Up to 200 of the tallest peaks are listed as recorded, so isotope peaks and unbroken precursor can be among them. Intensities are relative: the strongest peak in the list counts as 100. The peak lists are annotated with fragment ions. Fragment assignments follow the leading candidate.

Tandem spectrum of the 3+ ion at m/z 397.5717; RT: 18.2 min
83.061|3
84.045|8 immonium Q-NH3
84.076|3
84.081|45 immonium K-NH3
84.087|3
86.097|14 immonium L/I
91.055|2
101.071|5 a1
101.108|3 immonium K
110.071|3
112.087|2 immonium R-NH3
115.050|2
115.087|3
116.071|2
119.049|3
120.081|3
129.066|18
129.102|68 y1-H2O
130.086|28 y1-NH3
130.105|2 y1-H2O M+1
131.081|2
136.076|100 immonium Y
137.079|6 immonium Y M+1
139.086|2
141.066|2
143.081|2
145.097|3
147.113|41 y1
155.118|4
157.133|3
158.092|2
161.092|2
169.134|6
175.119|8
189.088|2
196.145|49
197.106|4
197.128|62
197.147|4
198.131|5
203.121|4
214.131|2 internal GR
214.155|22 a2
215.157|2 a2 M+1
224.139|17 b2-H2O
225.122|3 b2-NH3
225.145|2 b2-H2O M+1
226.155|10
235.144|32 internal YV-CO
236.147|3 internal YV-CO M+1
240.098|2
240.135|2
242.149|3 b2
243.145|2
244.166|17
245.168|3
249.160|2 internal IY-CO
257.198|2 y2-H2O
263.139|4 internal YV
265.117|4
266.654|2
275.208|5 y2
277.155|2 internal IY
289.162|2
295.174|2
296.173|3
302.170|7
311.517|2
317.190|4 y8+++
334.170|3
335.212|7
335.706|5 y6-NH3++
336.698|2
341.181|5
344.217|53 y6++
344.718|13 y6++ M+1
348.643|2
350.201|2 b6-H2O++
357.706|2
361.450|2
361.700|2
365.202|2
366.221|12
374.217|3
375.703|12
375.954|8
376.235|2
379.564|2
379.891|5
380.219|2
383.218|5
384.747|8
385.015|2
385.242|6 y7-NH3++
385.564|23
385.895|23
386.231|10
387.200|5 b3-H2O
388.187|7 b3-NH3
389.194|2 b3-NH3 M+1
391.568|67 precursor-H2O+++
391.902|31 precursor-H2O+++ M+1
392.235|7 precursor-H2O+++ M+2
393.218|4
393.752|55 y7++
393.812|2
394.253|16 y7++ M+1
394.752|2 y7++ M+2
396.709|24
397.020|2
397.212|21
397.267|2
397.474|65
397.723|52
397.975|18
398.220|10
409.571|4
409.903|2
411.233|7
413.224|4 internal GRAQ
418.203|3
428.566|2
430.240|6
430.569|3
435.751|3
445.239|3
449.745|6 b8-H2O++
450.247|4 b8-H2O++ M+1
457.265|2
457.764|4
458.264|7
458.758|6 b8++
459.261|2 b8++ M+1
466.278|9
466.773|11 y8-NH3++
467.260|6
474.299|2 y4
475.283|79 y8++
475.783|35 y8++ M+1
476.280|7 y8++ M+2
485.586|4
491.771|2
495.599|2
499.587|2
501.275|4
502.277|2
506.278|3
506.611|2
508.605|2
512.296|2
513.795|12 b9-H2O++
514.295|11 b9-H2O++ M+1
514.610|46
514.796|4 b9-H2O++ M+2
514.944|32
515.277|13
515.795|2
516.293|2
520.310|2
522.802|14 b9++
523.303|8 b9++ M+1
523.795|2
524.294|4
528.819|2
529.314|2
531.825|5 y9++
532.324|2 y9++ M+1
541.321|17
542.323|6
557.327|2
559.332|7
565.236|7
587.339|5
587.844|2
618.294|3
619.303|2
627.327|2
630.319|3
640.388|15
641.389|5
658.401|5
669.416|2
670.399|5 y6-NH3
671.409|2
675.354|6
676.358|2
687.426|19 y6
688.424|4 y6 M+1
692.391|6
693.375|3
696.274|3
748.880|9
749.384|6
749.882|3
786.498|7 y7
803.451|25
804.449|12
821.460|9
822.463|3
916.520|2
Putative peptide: QIYVGRAQKK
Estimated confidence: very high
Mods: none
Chemical formula: C53H91N17O14
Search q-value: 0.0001

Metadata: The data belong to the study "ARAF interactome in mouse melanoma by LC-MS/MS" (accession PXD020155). The sample originates from Mus musculus. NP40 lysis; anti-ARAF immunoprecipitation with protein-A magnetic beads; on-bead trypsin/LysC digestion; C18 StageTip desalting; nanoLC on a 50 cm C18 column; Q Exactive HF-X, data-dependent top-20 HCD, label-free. Sample conditions: strain: NRAS-mutated mouse melanoma cells; material: cultured melanoma cells; medium: HAM F-12 with 10% fetal bovine serum; extract: anti-ARAF immunoprecipitation, on-bead tryptic digest. Digestion was done with trypsin. MS/MS on Q Exactive HF-X, fragmentation by HCD.